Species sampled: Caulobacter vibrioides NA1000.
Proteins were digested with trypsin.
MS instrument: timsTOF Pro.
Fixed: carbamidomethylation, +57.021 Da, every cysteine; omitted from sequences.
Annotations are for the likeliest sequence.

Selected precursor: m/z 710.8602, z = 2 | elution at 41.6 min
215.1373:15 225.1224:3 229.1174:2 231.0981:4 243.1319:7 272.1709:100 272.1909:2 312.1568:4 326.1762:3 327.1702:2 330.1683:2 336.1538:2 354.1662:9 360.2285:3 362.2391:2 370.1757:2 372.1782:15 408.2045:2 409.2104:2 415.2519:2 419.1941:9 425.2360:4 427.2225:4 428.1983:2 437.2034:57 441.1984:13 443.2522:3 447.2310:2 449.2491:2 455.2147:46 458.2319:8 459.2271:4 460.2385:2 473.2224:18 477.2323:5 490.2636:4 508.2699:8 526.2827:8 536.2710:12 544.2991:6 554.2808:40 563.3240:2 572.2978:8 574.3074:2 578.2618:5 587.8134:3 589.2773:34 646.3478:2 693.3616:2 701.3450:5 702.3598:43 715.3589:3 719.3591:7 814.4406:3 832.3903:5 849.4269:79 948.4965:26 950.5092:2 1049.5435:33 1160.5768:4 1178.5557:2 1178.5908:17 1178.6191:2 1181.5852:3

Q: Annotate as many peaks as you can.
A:
  272.1709 y2
  458.2319 y4
  589.2773 y5
  702.3598 y6
  849.4269 y7
  948.4965 y8
  1049.5435 y9
  1178.5908 y10
  646.3478 y11^2
  243.1319 b2
  372.1782 b3
  473.2224 b4
  572.2978 b5
  719.3591 b6
  370.1757 y3-NH3
  832.3903 y7-NH3
  1160.5768 y10-H2O
  225.1224 b2-H2O
  354.1662 b3-H2O
  455.2147 b4-H2O
  554.2808 b5-H2O
  701.3450 b6-H2O
  814.4406 b7-H2O
  215.1373 a2
  544.2991 a5
  231.0981 ET internal
  312.1568 ETV-H2O internal
  330.1683 ETV internal
  360.2285 VFL internal
  443.2522 IETV internal
  477.2323 ETVF internal

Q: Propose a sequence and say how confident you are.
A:
* EIETVFLMADPR: confident

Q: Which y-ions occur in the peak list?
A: y2, y4, y5, y6, y7, y8, y9, y10 and y11.

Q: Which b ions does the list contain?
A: b2, b3, b4, b5 and b6.

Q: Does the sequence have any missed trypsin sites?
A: There are none.

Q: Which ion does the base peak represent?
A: Ion: y2. m/z: 272.1709. Corresponds to the last 2 residues (PR), charge 1+.